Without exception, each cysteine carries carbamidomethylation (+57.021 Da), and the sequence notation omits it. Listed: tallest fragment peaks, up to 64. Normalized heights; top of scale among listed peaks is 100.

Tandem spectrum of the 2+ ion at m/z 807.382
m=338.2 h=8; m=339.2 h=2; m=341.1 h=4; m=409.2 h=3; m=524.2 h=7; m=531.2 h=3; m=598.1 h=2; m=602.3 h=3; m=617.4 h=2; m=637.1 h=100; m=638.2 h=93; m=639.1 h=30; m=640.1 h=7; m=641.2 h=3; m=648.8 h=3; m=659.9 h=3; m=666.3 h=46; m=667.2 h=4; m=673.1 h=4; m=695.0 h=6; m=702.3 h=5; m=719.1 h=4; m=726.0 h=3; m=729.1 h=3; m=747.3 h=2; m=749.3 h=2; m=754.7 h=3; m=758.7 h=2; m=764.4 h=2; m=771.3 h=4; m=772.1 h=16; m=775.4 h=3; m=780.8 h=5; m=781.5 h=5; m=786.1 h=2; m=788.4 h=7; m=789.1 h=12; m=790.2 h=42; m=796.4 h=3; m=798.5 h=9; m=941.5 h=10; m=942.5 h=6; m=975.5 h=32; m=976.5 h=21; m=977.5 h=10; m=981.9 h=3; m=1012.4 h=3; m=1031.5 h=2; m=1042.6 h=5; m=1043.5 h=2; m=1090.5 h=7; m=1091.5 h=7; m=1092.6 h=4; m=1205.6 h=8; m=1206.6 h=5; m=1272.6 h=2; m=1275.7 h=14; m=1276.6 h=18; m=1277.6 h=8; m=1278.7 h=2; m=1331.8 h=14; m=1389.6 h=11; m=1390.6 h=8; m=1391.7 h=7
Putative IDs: {"SHLADDPEFAGEVAR": "secure, 99%"}
PTMs: none; Molecular formula: C69H104N20O25; Calculated mass: 1612.7481 Da; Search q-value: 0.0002; Protein match: Sec20 C-terminal domain-containing protein (CHLRE_02g090650v5, A0A2K3E180); Measured neutral mass: 1612.749 Da; Order not fixed by the main ion series: S1-H2, P7-E8, G11-R15
Peaks accounted for:
- 338.2: b3
- 409.2: b4
- 524.2: b5
- 531.2: y5
- 602.3: y6
- 749.3: y7
- 798.5: precursor-H2O++
- 975.5: y9
- 976.5: y9 isotope
- 1012.4: b9
- 1090.5: y10
- 1205.6: y11
- 1206.6: y11 isotope
- 1276.6: y12
- 1277.6: y12 isotope
- 1389.6: y13
- 1390.6: y13 isotope

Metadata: The sample was taken from Chlamydomonas reinhardtii. Sample conditions: run type: fraction series; strain: UTEX 2337 (cell wall-less); material: whole cells; extract: nuclear extract (CelLytic PN kit); method: size exclusion fractionation (BioSep-SEC-s4000), Orbitrap Fusion; fraction: 14. Peptides were generated by digestion with trypsin. Expect fragment mass errors of up to 0.5 m/z.